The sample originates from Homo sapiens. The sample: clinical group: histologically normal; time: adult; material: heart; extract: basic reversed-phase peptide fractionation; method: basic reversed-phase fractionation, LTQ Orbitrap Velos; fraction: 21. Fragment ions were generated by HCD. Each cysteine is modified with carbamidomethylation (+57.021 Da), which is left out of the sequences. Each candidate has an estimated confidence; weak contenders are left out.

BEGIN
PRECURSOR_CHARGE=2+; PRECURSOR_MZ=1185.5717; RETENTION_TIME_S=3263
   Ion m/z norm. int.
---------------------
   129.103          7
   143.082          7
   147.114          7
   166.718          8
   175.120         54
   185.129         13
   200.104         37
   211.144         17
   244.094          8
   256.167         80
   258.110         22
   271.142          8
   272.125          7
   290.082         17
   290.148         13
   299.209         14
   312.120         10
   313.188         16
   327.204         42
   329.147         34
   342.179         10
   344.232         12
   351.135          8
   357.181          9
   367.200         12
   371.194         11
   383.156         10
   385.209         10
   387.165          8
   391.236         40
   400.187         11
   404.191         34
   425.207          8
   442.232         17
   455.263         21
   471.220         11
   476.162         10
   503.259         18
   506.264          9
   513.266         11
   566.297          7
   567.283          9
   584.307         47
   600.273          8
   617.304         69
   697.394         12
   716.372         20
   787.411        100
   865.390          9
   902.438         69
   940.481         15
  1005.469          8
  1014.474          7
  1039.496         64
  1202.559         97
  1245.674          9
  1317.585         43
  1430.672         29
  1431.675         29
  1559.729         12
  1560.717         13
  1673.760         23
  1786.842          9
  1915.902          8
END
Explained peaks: b2 143.08, y1 175.12, internal AI 185.13, internal AQ 200.10, internal NE 244.09, b3 256.17, internal QE 258.11, y2 290.15, a4 299.21, internal IAQ 313.19, b4 327.20, internal AQE 329.15, internal ELN 357.18, internal QEL 371.19, y3-17 387.17, internal DAVN 400.19, y3 404.19, internal IAQE 442.23, b5 455.26, y4 503.26, b6-18 566.30, b6-17 567.28, b6 584.31, y5-17 600.27, y5 617.30, b7 697.39, y6 716.37, y7 787.41, y8 902.44, b9 940.48, y9 1039.50, y10 1202.56, y11 1317.59, y12 1430.67, y12 M+1 1431.68, y13 1559.73, y14 1673.76, y15 1786.84, y16 1915.90
Sequence: AAIAQELNELDYHDAVNVNDR
Conf.: 0.99
Alternative assignments: n/a
PTMs: none
Elemental formula: C100H156N30O37
Monoisotopic mass: 2369.1248 Da
Intensity explained: 80%
Bond coverage: 19 of 20
Protein: Alpha-actinin-2 (ACTN2, P35609)
Neutral mass: 2369.129 Da
Order taken from the database: none